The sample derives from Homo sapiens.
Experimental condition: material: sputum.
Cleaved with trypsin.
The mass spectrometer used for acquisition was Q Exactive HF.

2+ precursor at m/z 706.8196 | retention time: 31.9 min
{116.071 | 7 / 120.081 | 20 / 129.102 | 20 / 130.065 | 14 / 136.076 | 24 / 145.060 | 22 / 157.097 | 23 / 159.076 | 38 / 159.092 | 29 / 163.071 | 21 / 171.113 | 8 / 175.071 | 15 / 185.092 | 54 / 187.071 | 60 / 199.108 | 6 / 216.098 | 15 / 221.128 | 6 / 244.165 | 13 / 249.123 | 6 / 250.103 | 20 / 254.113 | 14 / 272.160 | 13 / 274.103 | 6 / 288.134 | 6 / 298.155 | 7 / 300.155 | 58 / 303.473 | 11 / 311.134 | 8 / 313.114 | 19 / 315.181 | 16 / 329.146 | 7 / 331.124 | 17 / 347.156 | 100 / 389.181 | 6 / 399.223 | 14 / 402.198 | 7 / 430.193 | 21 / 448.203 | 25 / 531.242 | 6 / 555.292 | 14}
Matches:
- DASGVTFTWTPSSG: 99%
Modified residues: none
Calculated monoisotopic mass: 1411.6256 Da
Intensity explained: 73%
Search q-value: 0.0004
Species: Homo sapiens
Residues whose order the peaks leave open: D1-A2, F7-W9, S13-G14
Fragment ions: 120.081 (Imm-F); 129.102 (GV-CO internal); 145.060 (y2-H2O+); 157.097 (GV internal); 159.076 (a2+); 159.092 (Imm-W); 163.071 (y2+); 171.113 (TP-CO internal); 175.071 (SS internal); 185.092 (PS internal); 187.071 (b2+); 199.108 (TP internal); 216.098 (ASG internal); 221.128 (TF-CO internal); 249.123 (TF internal); 250.103 (y3+); 274.103 (b3+); 288.134 (TW internal); 313.114 (b4-H2O+); 329.146 (y4-H2O+); 331.124 (b4+); 347.156 (y4+); 389.181 (TWT internal); 402.198 (a5+); 430.193 (b5+); 448.203 (y5+); 531.242 (b6+)